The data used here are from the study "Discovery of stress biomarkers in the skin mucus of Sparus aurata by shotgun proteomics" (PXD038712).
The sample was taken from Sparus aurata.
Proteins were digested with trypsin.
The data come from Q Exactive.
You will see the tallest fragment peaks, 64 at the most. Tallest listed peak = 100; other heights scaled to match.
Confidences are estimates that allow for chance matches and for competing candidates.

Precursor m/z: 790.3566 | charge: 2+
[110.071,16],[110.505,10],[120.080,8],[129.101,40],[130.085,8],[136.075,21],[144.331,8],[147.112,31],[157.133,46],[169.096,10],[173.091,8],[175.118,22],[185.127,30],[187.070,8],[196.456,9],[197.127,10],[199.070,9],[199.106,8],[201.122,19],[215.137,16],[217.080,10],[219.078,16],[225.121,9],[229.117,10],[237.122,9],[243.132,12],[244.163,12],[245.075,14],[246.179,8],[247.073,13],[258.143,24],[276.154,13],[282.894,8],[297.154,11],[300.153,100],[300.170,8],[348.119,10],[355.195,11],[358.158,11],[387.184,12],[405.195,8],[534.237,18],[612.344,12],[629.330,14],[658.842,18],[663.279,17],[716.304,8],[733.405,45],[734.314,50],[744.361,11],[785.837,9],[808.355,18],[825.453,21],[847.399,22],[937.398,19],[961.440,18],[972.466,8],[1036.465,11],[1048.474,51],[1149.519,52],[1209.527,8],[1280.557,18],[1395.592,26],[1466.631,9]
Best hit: LADMTSNLAEEEEK - high, 90%
Modifications: none
Elemental formula: C64H106N16O28S
Calculated monoisotopic mass: 1578.7083 Da
Mass error: -6.1 ppm
Intensity explained: 56%
Bonds covered: 13 of 13
Precursor neutral mass: 1578.699 Da
Explained peaks: 129.101 -> y_1-H2O | 130.085 -> y_1-NH3 | 147.112 -> y_1 | 157.133 -> a_2 | 185.127 -> b_2 | 187.070 -> internal AD | 219.078 -> internal DM-CO | 247.073 -> internal DM | 258.143 -> y_2-H2O | 276.154 -> y_2 | 300.153 -> b_3 | 348.119 -> internal DMT | 387.184 -> y_3-H2O | 405.195 -> y_3 | 534.237 -> y_4 | 663.279 -> y_5 | 716.304 -> y_6-H2O | 734.314 -> y_6 | 847.399 -> y_7 | 961.440 -> y_8 | 1048.474 -> y_9 | 1149.519 -> y_10 | 1280.557 -> y_11 | 1395.592 -> y_12 | 1466.631 -> y_13